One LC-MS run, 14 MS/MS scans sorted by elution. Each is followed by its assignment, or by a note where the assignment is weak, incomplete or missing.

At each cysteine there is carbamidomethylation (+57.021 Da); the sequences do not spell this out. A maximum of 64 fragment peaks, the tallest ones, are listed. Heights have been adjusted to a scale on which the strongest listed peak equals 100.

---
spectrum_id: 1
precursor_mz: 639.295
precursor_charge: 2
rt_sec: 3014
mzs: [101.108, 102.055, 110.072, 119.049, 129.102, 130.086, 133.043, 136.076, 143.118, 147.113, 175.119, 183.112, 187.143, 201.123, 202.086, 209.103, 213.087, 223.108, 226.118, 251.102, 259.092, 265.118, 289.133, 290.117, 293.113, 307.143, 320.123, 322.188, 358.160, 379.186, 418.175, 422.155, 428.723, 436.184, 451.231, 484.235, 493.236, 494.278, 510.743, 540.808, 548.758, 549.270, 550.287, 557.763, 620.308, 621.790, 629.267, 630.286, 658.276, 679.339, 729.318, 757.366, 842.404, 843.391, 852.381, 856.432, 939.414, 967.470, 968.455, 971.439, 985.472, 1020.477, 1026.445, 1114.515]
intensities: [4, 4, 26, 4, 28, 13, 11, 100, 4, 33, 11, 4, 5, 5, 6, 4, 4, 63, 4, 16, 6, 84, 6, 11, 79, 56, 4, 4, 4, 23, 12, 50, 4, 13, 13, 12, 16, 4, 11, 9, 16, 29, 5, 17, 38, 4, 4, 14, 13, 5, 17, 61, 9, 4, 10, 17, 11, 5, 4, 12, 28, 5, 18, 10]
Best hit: YEEVHALECK
ID confidence: high
Elemental formula: C55H84N14O19S | Share of listed intensity explained: 80% | From protein: Nucleosome assembly protein 1-like 1 (NEMVEDRAFT_v1g236778, A7RZK7) | Cleavage: one end was not made by the enzyme
Marked peaks: 101.108 -> imm K, 102.055 -> imm E, 110.072 -> imm H, 129.102 -> y1-18, 130.086 -> y1-17, 133.043 -> imm C(cam), 136.076 -> imm Y, 147.113 -> y1, 209.103 -> internal-HA, 259.092 -> internal-EE, 265.118 -> a2, 289.133 -> y2-18, 290.117 -> y2-17, 293.113 -> b2, 307.143 -> y2, 322.188 -> internal-HAL, 358.160 -> internal-EEV, 379.186 -> y6^2+, 418.175 -> y3-18, 422.155 -> b3, 428.723 -> y7^2+, 436.184 -> y3, 451.231 -> internal-HALE, 484.235 -> y8-18^2+, 493.236 -> y8^2+, 548.758 -> y9-18^2+, 549.270 -> y4, 557.763 -> y9^2+, 620.308 -> y5, 630.286 -> precursor-18^2+, 658.276 -> b5, 729.318 -> b6, 757.366 -> y6, 842.404 -> b7, 856.432 -> y7, 967.470 -> y8-18, 968.455 -> y8-17, 971.439 -> b8, 985.472 -> y8, 1114.515 -> y9

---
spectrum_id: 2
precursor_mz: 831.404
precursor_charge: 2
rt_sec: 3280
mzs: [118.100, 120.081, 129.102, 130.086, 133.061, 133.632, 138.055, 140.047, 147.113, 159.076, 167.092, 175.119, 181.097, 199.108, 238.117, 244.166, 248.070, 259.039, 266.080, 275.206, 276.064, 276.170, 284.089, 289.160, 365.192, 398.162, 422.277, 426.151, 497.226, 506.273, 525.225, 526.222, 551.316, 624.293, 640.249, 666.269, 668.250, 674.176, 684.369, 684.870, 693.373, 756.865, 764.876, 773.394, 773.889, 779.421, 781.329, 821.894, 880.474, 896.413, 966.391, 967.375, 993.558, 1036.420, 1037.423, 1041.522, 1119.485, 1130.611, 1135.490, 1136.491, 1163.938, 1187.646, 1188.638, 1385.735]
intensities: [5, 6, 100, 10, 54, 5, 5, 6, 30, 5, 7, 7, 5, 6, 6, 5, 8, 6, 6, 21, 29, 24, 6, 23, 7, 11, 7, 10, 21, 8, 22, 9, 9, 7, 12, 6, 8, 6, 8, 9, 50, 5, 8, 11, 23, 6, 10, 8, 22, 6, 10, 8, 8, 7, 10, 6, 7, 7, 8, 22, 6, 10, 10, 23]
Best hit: DCPTGHLTVEEFKK isolated at M+1
ID confidence: high
Elemental formula: C72H113N19O24S | Share of listed intensity explained: 54%
Marked peaks: 120.081 -> imm F, 129.102 -> y1-18, 130.086 -> y1-17, 147.113 -> y1, 248.070 -> a2, 275.206 -> y2, 276.064 -> b2, 422.277 -> y3, 506.273 -> internal-PTGHL, 551.316 -> y4, 640.249 -> a6, 668.250 -> b6, 684.369 -> y12-18^2+, 684.870 -> y12-17^2+, 693.373 -> y12^2+, 764.876 -> y13-17^2+, 773.394 -> y13^2+, 773.889 -> y13^2+ M+1, 779.421 -> y6, 781.329 -> b7, 821.894 -> precursor-18^2+, 880.474 -> y7, 993.558 -> y8, 1130.611 -> y9, 1187.646 -> y10, 1385.735 -> y12

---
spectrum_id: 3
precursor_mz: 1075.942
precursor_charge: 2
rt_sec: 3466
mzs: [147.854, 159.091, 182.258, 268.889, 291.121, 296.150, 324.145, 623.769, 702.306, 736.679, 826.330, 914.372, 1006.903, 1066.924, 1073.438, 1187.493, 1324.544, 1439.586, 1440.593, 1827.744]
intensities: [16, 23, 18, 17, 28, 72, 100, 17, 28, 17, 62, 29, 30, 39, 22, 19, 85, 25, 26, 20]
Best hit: HWNCLDHNNQEFGYCR isolated at M+1
ID confidence: fairly high
Elemental formula: C91H124N30O28S2 | Share of listed intensity explained: 77% | From protein: NADH dehydrogenase [ubiquinone] 1 alpha subcomplex subunit 8 (NEMVEDRAFT_v1g17799, A7SPN0)
Marked peaks: 159.091 -> imm W, 296.150 -> a2, 324.145 -> b2, 702.306 -> y5, 826.330 -> b6, 1006.903 -> y15^2+, 1066.924 -> precursor-17^2+, 1073.438 -> y8, 1187.493 -> y9, 1324.544 -> y10, 1439.586 -> y11, 1440.593 -> y11 M+1

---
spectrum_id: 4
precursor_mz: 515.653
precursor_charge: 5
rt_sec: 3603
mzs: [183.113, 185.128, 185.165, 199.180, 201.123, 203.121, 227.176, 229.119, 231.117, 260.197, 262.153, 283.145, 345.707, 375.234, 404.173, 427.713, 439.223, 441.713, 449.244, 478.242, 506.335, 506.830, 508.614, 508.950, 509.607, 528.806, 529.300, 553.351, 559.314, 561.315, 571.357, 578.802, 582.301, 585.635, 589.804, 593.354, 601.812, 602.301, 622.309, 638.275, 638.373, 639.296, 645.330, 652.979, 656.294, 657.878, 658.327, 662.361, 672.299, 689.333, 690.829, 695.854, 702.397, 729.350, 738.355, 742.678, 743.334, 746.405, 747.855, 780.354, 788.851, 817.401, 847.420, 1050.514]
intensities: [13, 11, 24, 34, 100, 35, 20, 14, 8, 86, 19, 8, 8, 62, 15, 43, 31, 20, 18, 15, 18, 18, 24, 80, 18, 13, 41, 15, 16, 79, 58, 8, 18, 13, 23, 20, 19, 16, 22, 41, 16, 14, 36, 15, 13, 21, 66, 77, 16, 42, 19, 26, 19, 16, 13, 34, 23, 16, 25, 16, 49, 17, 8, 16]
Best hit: SCRPGNFNLRDDSGVPRDPGDIK isolated at M+2
ID confidence: fairly high
Elemental formula: C106H170N36O37S | Share of listed intensity explained: 13% | From protein: Serine/threonine-protein phosphatase 2A 55 kDa regulatory subunit B (NEMVEDRAFT_v1g192352, A7SQ97)
Marked peaks: 260.197 -> y2, 404.173 -> b3, 449.244 -> y8^2+, 529.300 -> y5, 672.299 -> b6, 788.851 -> b14^2+

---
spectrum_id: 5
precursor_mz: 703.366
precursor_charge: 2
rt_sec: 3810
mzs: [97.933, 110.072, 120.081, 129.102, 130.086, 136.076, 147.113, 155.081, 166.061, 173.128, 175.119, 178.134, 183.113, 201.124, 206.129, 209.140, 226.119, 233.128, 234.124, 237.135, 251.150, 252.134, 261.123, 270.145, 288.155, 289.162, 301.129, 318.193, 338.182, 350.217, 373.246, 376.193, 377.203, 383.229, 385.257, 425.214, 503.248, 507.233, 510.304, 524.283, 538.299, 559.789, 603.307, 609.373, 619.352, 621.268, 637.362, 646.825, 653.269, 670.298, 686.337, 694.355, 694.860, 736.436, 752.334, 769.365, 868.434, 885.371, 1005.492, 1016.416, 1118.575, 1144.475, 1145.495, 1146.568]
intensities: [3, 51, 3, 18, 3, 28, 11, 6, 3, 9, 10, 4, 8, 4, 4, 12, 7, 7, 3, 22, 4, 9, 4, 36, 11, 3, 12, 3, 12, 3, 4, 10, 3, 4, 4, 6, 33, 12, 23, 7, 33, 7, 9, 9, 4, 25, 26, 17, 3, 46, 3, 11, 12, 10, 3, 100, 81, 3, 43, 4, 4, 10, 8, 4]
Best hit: LSSLHVVYMSNR
ID confidence: medium
Marked peaks: 110.072 -> imm H, 136.076 -> imm Y, 173.128 -> a2, 175.119 -> y1, 183.113 -> b2-18, 201.124 -> b2, 209.140 -> internal-HV-28, 237.135 -> internal-HV, 251.150 -> internal-LH, 270.145 -> b3-18, 288.155 -> b3, 289.162 -> y2, 338.182 -> internal-SLH, 350.217 -> internal-LHV, 376.193 -> y3, 383.229 -> b4-18, 425.214 -> internal-SSLH, 503.248 -> y8^2+, 507.233 -> y4, 510.304 -> a5, 538.299 -> b5, 559.789 -> y9^2+, 603.307 -> y10^2+, 609.373 -> a6, 619.352 -> b6-18, 637.362 -> b6, 646.825 -> y11^2+, 653.269 -> y5-17, 670.298 -> y5, 694.355 -> precursor-18^2+, 694.860 -> precursor-17^2+, 736.436 -> b7, 752.334 -> y6-17, 769.365 -> y6, 868.434 -> y7, 1005.492 -> y8, 1118.575 -> y9

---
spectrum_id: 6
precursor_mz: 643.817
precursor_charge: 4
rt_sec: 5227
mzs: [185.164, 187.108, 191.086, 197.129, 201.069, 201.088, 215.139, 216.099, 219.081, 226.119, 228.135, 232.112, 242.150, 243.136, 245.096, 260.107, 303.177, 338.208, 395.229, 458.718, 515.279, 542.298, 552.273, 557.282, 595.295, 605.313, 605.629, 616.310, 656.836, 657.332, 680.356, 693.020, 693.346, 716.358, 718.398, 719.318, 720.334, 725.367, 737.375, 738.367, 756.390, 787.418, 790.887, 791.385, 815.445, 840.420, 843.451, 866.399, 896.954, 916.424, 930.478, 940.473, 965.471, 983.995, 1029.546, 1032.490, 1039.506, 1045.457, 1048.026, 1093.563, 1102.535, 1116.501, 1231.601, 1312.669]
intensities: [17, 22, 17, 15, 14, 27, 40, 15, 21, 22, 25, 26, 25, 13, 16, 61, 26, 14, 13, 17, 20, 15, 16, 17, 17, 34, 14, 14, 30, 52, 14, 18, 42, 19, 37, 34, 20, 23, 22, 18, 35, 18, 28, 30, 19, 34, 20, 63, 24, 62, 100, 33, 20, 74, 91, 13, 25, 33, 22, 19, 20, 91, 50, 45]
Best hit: SAMSVQSSLVMHPIHVFGTEEQR isolated at M+2
ID confidence: high
Elemental formula: C110H176N32O35S2 | Share of listed intensity explained: 30% | From protein: glutaryl-CoA dehydrogenase (ETF) (NEMVEDRAFT_v1g159736, A7RKC0)
Marked peaks: 303.177 -> y2, 656.836 -> y11^2+, 657.332 -> y11^2+ M+1, 716.358 -> y12-18^2+, 725.367 -> y12^2+, 790.887 -> y13^2+, 791.385 -> y13^2+ M+1, 840.420 -> y14^2+, 866.399 -> y7, 896.954 -> y15^2+, 940.473 -> y16^2+, 965.471 -> y8, 983.995 -> y17^2+, 1039.506 -> y18-17^2+, 1048.026 -> y18^2+, 1102.535 -> y9, 1312.669 -> y11

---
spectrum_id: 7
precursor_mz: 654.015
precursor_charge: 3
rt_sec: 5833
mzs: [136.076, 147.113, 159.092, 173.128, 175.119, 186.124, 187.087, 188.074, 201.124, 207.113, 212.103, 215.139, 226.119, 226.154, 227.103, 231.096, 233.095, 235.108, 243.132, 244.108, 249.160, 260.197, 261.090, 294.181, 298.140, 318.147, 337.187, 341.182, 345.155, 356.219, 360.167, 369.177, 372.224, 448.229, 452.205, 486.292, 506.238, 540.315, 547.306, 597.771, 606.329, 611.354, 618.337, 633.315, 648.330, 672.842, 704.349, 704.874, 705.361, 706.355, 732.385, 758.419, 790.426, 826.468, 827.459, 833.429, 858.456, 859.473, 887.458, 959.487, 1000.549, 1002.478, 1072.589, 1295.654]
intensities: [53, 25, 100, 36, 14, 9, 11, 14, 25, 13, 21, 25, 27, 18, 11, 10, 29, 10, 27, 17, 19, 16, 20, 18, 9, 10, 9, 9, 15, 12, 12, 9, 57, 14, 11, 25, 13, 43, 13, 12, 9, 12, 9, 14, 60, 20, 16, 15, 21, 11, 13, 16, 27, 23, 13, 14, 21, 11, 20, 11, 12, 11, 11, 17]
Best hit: METEINKLIEFAPAPQK isolated at M+1
ID confidence: high
Elemental formula: C88H143N21O27S | Share of listed intensity explained: 21% | From protein: UTP--glucose-1-phosphate uridylyltransferase (NEMVEDRAFT_v1g178554, A7RIW3)
Marked peaks: 147.113 -> y1, 233.095 -> a2, 261.090 -> b2, 337.187 -> internal-APAP, 356.219 -> internal-LIE, 372.224 -> y3, 540.315 -> y5, 611.354 -> y6, 758.419 -> y7, 887.458 -> y8, 959.487 -> b8, 1000.549 -> y9

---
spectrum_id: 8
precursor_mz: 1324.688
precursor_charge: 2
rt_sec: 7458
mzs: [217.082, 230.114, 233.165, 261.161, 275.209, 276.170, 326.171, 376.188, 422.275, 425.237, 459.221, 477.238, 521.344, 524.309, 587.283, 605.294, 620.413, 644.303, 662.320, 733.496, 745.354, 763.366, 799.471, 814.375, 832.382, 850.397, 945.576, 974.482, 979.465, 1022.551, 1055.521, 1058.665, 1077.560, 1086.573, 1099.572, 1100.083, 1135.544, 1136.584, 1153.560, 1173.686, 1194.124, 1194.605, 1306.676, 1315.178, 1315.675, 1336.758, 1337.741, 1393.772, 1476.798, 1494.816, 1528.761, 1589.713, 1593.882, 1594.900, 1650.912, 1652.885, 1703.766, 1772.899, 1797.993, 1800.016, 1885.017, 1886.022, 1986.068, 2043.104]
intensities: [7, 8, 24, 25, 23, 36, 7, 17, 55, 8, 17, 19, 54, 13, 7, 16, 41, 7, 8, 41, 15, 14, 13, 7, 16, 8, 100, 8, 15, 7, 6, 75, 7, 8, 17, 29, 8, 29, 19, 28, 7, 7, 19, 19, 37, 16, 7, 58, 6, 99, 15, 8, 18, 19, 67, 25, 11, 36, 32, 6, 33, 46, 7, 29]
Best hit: FLDTQGTSFGVTGYDLPDIVVFKK isolated at M+1
ID confidence: high
Elemental formula: C124H187N27O37 | Share of listed intensity explained: 84% | From protein: WD repeat-containing protein 54 beta-propeller domain-containing protein (NEMVEDRAFT_v1g166198, A7S438)
Marked peaks: 217.082 -> internal-DT, 230.114 -> internal-TQ, 233.165 -> a2, 261.161 -> b2, 275.209 -> y2, 276.170 -> internal-FK, 326.171 -> internal-DLP, 376.188 -> b3, 422.275 -> y3, 425.237 -> internal-PDIV, 459.221 -> b4-18, 477.238 -> b4, 521.344 -> y4, 524.309 -> internal-PDIVV, 587.283 -> b5-18, 605.294 -> b5, 620.413 -> y5, 644.303 -> b6-18, 662.320 -> b6, 733.496 -> y6, 745.354 -> b7-18, 763.366 -> b7, 832.382 -> b8-18, 850.397 -> b8, 945.576 -> y8, 979.465 -> b9-18, 1058.665 -> y9, 1077.560 -> y20-17^2+, 1135.544 -> b11-18, 1136.584 -> y21^2+, 1153.560 -> b11, 1173.686 -> y10, 1194.124 -> y22^2+, 1315.178 -> precursor-18^2+, 1315.675 -> precursor-17^2+, 1336.758 -> y11, 1393.772 -> y12, 1476.798 -> y13-18, 1494.816 -> y13, 1589.713 -> b15, 1593.882 -> y14, 1650.912 -> y15, 1797.993 -> y16, 1885.017 -> y17, 1886.022 -> y17 M+1, 1986.068 -> y18, 2043.104 -> y19

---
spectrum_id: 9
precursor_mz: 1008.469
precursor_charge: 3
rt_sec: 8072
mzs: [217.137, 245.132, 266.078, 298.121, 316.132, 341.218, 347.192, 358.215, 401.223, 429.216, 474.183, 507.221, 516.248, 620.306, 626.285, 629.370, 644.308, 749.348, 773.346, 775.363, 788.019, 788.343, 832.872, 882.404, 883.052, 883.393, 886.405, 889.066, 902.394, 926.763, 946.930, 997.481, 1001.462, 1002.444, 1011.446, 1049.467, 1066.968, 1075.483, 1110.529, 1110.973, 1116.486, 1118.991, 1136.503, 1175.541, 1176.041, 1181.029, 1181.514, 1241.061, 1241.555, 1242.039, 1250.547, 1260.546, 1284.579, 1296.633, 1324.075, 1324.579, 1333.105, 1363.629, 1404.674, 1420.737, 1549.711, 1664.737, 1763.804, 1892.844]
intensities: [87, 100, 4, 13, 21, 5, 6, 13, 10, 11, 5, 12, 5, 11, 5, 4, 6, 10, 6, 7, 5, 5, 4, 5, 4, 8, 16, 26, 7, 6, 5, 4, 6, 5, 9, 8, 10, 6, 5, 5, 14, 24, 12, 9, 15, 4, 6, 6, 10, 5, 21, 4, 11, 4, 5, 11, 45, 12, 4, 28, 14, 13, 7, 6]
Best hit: MLIPSMLSQEEVDWLNSYHELCAEK isolated at M+1
ID confidence: high
Elemental formula: C132H204N32O43S3 | Share of listed intensity explained: 79% | From protein: Xaa-Pro aminopeptidase 1 (NEMVEDRAFT_v1g173120, A7SQ75)
Marked peaks: 217.137 -> a2, 245.132 -> b2, 298.121 -> internal-PSM-18, 316.132 -> internal-PSM, 347.192 -> y3, 358.215 -> b3, 429.216 -> internal-IPSM, 474.183 -> internal-SQEE, 507.221 -> y4, 516.248 -> internal-PSMLS, 620.306 -> y5, 644.308 -> internal-PSMLSQ, 749.348 -> y6, 775.363 -> y12^2+, 832.872 -> y13^2+, 882.404 -> y14^2+, 886.405 -> y7, 889.066 -> y22^3+, 926.763 -> y23^3+, 946.930 -> y15^2+, 1011.446 -> y16^2+, 1049.467 -> y8, 1066.968 -> y17-17^2+, 1075.483 -> y17^2+, 1118.991 -> y18^2+, 1136.503 -> y9, 1175.541 -> y19^2+, 1176.041 -> y19^2+ M+1, 1241.061 -> y20^2+, 1241.555 -> y20^2+ M+1, 1250.547 -> y10, 1284.579 -> y21^2+, 1324.579 -> y22-17^2+, 1333.105 -> y22^2+, 1363.629 -> y11, 1549.711 -> y12, 1664.737 -> y13, 1763.804 -> y14, 1892.844 -> y15

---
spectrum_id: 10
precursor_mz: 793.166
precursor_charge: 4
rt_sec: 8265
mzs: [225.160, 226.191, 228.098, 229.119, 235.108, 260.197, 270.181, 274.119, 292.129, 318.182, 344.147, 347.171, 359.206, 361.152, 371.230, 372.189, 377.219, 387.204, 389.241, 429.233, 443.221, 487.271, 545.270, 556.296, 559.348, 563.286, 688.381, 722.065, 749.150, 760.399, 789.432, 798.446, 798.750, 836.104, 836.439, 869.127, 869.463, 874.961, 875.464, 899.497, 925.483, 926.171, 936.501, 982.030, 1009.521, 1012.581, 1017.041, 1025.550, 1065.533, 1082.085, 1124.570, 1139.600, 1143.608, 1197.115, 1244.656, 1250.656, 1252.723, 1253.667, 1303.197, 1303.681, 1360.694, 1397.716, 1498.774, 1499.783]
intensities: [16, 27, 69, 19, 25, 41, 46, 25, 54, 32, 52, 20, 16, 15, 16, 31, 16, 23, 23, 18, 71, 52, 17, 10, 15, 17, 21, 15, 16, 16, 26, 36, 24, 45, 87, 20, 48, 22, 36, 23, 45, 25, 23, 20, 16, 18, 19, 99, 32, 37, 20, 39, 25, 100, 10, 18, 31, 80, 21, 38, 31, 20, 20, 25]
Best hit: ASSFGLVLDDISLTHLTFGKEFTEAVELK isolated at M+2
ID confidence: high
Elemental formula: C145H227N33O46 | Share of listed intensity explained: 69% | From protein: Prohibitin (NEMVEDRAFT_v1g177481, A7RG85)
Marked peaks: 228.098 -> b3-18, 229.119 -> internal-LD, 235.108 -> internal-SF, 260.197 -> y2, 270.181 -> internal-GLV, 274.119 -> internal-SFG-18, 292.129 -> internal-SFG, 318.182 -> internal-FGL, 344.147 -> internal-LDD, 371.230 -> y3-18, 389.241 -> y3, 429.233 -> internal-DISL, 545.270 -> b6-18, 559.348 -> y5, 563.286 -> b6, 688.381 -> y6, 789.432 -> y7, 836.104 -> y22^3+, 836.439 -> y22^3+ M+1, 869.127 -> y23^3+, 869.463 -> y23^3+ M+1, 874.961 -> y15^2+, 875.464 -> y15^2+ M+1, 925.483 -> y16^2+, 936.501 -> y8, 982.030 -> y17^2+, 1017.041 -> y18-17^2+, 1025.550 -> y18^2+, 1065.533 -> y9, 1082.085 -> y19^2+, 1139.600 -> y20^2+, 1197.115 -> y21^2+, 1244.656 -> y22-18^2+, 1250.656 -> y11, 1253.667 -> y22^2+, 1303.197 -> y23^2+, 1397.716 -> y12, 1498.774 -> y13, 1499.783 -> y13 M+1

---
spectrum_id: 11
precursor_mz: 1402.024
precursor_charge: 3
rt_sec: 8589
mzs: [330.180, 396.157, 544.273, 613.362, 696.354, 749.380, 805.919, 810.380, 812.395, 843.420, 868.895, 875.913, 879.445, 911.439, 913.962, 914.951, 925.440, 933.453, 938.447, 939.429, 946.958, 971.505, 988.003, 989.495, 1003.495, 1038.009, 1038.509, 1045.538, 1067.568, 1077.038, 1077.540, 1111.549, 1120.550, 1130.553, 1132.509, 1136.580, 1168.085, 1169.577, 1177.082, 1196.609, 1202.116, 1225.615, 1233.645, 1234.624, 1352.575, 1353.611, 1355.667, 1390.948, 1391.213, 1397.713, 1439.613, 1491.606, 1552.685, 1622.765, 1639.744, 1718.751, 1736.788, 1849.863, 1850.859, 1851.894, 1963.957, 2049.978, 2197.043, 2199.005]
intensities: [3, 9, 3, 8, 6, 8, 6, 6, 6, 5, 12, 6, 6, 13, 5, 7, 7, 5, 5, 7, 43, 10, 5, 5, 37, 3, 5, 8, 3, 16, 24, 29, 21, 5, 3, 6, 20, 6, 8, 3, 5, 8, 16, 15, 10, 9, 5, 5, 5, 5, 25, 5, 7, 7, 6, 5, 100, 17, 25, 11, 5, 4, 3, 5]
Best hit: TM(ox)FPGFIEPHQHAIQAAIFSILPSISGYECFSYAEVK isolated at M+2
ID confidence: high
Elemental formula: C195H285N45O55S2 | Share of listed intensity explained: 72%
Marked peaks: 396.157 -> b3, 544.273 -> internal-PGFIE, 696.354 -> y6, 810.380 -> b7, 843.420 -> y7, 868.895 -> y15^2+, 875.913 -> b15^2+, 911.439 -> b16^2+, 925.440 -> y16^2+, 938.447 -> b17-17^2+, 939.429 -> b8, 946.958 -> b17^2+, 1003.495 -> b18^2+, 1077.038 -> b19^2+, 1077.540 -> b19^2+ M+1, 1111.549 -> b20-18^2+, 1120.550 -> b20^2+, 1132.509 -> y9, 1168.085 -> b21-18^2+, 1177.082 -> b21^2+, 1233.645 -> b22^2+, 1352.575 -> y11, 1439.613 -> y12, 1552.685 -> y13, 1622.765 -> b14, 1639.744 -> y14, 1718.751 -> y15-18, 1736.788 -> y15, 1849.863 -> y16, 1850.859 -> y16 M+1, 2049.978 -> y18, 2197.043 -> y19

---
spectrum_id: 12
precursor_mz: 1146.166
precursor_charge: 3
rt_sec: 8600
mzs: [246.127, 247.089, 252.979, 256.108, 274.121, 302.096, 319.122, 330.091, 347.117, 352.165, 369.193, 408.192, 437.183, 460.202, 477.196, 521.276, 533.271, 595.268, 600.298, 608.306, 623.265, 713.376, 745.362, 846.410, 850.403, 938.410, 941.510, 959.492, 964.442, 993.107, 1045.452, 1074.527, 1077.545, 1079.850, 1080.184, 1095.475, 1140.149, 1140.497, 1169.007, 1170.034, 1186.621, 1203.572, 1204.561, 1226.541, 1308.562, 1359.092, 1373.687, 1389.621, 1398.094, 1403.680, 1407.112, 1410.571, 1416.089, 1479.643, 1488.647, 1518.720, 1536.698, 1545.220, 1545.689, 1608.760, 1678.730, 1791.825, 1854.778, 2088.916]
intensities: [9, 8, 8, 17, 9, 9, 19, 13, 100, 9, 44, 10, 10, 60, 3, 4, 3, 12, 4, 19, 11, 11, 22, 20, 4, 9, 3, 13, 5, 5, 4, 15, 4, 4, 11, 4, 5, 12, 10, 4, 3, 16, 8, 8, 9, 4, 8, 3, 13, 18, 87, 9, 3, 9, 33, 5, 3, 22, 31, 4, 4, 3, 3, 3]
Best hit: WCIYPTYDFTHCLCDSIEDITHSLCTK isolated at M+1
ID confidence: high
Elemental formula: C150H219N37O48S4 | Share of listed intensity explained: 65% | From protein: Probable glutamine--tRNA ligase (NEMVEDRAFT_v1g167786, A7S8N2)
Marked peaks: 246.127 -> internal-CI-28, 274.121 -> internal-CI, 319.122 -> a2, 347.117 -> b2, 408.192 -> y3, 437.183 -> internal-CIY, 460.202 -> b3, 477.196 -> internal-PTYD, 521.276 -> y4, 595.268 -> a4, 608.306 -> y5, 623.265 -> b4, 745.362 -> y6, 846.410 -> y7, 959.492 -> y8, 1074.527 -> y9, 1095.475 -> y18^2+, 1140.149 -> precursor-17^3+, 1169.007 -> y19^2+, 1203.572 -> y10, 1226.541 -> y20^2+, 1398.094 -> y23-18^2+, 1403.680 -> y12, 1407.112 -> y23^2+, 1479.643 -> y24-18^2+, 1488.647 -> y24^2+, 1518.720 -> y13, 1678.730 -> y14, 1791.825 -> y15, 2088.916 -> y17

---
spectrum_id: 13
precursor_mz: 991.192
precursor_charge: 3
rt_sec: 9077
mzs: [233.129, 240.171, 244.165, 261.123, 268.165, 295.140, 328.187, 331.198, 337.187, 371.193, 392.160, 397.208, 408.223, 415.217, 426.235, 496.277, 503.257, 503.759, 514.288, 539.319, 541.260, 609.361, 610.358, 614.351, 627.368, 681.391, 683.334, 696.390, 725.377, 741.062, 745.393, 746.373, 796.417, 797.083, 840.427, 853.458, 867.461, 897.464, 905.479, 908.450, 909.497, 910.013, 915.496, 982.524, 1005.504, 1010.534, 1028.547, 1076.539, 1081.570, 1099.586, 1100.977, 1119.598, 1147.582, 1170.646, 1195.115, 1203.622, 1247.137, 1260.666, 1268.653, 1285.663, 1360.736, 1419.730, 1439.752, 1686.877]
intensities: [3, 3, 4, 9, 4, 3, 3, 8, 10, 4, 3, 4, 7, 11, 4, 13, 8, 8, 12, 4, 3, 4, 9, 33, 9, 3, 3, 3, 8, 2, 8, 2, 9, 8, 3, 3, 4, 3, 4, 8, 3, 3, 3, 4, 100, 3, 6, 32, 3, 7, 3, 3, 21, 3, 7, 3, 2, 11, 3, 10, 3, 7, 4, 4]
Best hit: SVLDVLSSGGLAADPGLSALAAPYMPSVSPK isolated at M+1
ID confidence: high
Elemental formula: C132H216N32O43S | Share of listed intensity explained: 74% | From protein: Tudor domain-containing protein (NEMVEDRAFT_v1g245679, A7SJJ0)
Marked peaks: 233.129 -> internal-PY-28, 244.165 -> y2, 261.123 -> internal-PY, 268.165 -> internal-PGL, 328.187 -> internal-VLD, 331.198 -> y3, 371.193 -> internal-LAAD, 397.208 -> b4-18, 415.217 -> b4, 426.235 -> internal-PGLSA, 496.277 -> b5-18, 503.257 -> y9^2+, 503.759 -> y9^2+ M+1, 514.288 -> b5, 539.319 -> internal-PGLSAL, 609.361 -> b6-18, 614.351 -> y6, 627.368 -> b6, 696.390 -> b7-18, 745.393 -> y7, 897.464 -> b10-18, 908.450 -> y8, 915.496 -> b10, 1005.504 -> y9, 1010.534 -> b11-18, 1028.547 -> b11, 1076.539 -> y10, 1081.570 -> b12-18, 1099.586 -> b12, 1147.582 -> y11, 1170.646 -> b13, 1260.666 -> y12, 1285.663 -> b14, 1439.752 -> b16

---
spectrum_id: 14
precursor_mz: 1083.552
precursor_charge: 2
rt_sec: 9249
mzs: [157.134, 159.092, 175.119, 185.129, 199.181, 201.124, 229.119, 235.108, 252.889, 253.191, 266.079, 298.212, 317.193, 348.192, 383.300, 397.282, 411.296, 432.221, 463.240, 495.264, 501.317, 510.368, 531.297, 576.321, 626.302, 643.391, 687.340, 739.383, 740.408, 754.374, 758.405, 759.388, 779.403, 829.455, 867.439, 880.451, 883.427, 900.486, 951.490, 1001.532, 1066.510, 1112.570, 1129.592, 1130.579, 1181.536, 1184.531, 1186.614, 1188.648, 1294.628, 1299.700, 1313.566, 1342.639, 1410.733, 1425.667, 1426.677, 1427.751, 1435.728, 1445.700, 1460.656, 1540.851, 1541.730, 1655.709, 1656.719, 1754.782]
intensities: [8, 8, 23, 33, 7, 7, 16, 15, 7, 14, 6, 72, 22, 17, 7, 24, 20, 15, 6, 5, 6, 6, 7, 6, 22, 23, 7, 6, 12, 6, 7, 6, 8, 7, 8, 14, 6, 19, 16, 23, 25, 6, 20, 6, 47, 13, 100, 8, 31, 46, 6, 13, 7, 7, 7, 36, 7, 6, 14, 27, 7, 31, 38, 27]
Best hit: IAIIVDDMIDDATTFVDAAR isolated at M+1
ID confidence: fairly high
Elemental formula: C94H153N23O33S | Share of listed intensity explained: 48%
Marked peaks: 157.134 -> a2, 175.119 -> y1, 185.129 -> b2, 298.212 -> b3, 317.193 -> y3, 348.192 -> internal-TFV, 383.300 -> a4, 397.282 -> internal-AIIV, 411.296 -> b4, 432.221 -> y4, 510.368 -> b5, 531.297 -> y5, 740.408 -> b7, 779.403 -> y7, 880.451 -> y8, 951.490 -> y9, 1066.510 -> y10, 1181.536 -> y11, 1294.628 -> y12, 1425.667 -> y13, 1426.677 -> y13 M+1, 1655.709 -> y15, 1656.719 -> y15 M+1, 1754.782 -> y16

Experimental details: organism=Nematostella vectensis. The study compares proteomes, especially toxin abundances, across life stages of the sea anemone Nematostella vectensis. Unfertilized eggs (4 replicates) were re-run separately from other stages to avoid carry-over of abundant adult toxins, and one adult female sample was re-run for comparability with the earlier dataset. Proteins were proteolysed with trypsin. Fragmentation by HCD; spectra measured on Q Exactive.